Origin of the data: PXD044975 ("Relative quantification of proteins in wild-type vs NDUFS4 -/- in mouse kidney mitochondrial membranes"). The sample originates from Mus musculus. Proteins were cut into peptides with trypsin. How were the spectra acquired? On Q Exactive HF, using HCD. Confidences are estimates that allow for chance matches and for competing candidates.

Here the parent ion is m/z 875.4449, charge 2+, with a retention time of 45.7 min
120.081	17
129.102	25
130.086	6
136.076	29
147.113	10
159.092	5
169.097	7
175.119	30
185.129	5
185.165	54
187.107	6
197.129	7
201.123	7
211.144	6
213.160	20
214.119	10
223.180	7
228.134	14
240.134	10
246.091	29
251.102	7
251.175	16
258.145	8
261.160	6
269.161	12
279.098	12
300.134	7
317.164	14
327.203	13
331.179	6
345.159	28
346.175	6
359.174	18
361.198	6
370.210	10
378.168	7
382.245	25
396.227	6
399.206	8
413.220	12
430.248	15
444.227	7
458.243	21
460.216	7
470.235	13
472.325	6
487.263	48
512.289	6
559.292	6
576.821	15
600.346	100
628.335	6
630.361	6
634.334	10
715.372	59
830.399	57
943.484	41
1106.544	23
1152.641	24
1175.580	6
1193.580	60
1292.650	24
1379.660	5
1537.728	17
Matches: {"LVGGMVSYLN(+0.98)DLPSQR": 0.99}
Calculated mass: 1748.8767 Da
Precursor mass error: -0.8 ppm
Backbone bonds with an ion: 11 of 15
Order taken from the database: L1-V2, P13-Q15
Assigned peaks:
y1 +R 175.119
y4 +PSQ 487.263
y5 +L 600.346
y6 +D 715.372
y7 +N(+0.98) 830.399
y8 +L 943.484
y9 +Y 1106.544
y10 +S 1193.580
y11 +V 1292.650
y14 +GGM 1537.728
b2 +LV 213.160
b4 +GG 327.203
b5 +M 458.243
y4-NH3 470.235
y10-H2O 1175.580
a2 185.165
a5 430.248
internal-VS-H2O 169.097
internal-VS 187.107
internal-LP 211.144
internal-VGG 214.119
internal-GGM 246.091
internal-SY 251.102
internal-VGGM 345.159
immonium Y 136.076